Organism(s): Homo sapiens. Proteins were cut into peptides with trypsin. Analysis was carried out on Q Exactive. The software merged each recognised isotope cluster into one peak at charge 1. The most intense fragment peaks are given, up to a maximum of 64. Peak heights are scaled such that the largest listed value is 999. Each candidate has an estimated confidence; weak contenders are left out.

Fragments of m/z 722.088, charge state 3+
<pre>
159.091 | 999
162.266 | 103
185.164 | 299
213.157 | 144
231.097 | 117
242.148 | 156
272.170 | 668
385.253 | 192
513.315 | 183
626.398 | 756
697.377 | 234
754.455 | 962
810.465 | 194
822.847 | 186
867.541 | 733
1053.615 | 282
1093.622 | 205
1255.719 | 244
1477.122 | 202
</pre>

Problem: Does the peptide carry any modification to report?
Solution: The answer is no.

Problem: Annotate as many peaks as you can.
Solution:
y2: 272.17
y3: 385.25
y4: 513.32
y5: 626.40
y6: 754.46
y7: 867.54
y8: 1053.62
y10: 1255.72
b2: 213.16
b6: 697.38
b7: 810.47
b10-H2O: 1093.62
a2: 185.16
int(QL): 242.15
imm. W: 159.09

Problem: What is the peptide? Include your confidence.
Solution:
* VIEQLNLVTTWLQLQIPR [0.99]

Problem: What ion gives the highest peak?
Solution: m/z 159.091 = imm. W; the immonium ion of tryptophan.

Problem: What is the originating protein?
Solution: Proteasome activator complex subunit 1 (PSME1, Q06323), residues 124 to 141.